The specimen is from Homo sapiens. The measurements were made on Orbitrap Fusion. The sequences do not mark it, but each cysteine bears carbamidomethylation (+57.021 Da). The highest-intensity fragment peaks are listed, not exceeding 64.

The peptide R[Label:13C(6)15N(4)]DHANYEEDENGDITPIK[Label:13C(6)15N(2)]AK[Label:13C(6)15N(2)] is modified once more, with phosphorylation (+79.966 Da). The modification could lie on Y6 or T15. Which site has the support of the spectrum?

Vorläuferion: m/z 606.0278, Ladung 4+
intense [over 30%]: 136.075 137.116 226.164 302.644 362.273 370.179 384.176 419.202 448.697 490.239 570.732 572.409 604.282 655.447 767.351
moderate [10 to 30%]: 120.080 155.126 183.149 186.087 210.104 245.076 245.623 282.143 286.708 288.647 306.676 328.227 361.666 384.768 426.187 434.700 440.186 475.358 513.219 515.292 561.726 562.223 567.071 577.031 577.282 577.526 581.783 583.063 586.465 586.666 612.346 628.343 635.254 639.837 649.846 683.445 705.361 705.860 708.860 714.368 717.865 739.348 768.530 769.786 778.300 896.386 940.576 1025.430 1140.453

It sits on T15: R[Label:13C(6)15N(4)]DHANYEEDENGDIT[Phospho]PIK[Label:13C(6)15N(2)]AK[Label:13C(6)15N(2)]. A modification at T15 accounts for b6^2+ at 384.176, b7^2+ at 448.697 and b9^2+ at 570.732, whereas one at Y6 does not.

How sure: confident
Fragment ions:
- y1, 155.13
- y2, 226.16
- y3, 362.27
- y4, 475.36
- y5, 572.41
- y5^2+, 286.71
- b2, 282.14
- b3, 419.20
- b3^2+, 210.10
- b4, 490.24
- b4^2+, 245.62
- b5, 604.28
- b5^2+, 302.64
- b6, 767.35
- b6^2+, 384.18
- b7, 896.39
- b7^2+, 448.70
- b8, 1025.43
- b8^2+, 513.22
- b9, 1140.45
- b9^2+, 570.73
- b10^2+, 635.25
- b13^2+, 778.30
- y1-18, 137.12
- y6-98, 655.45
- y6-98^2+, 328.23
- y7-98, 768.53
- y7-98^2+, 384.77
- y9-98, 940.58
- y12-98^2+, 649.85
- y13-98^2+, 714.37
- b7-17^2+, 440.19
- b9-18^2+, 561.73
- b9-17^2+, 562.22
- b13-17^2+, 769.79
- a6, 739.35
- internal-AN, 186.09
- internal-ED, 245.08
- Imm-Y, 136.08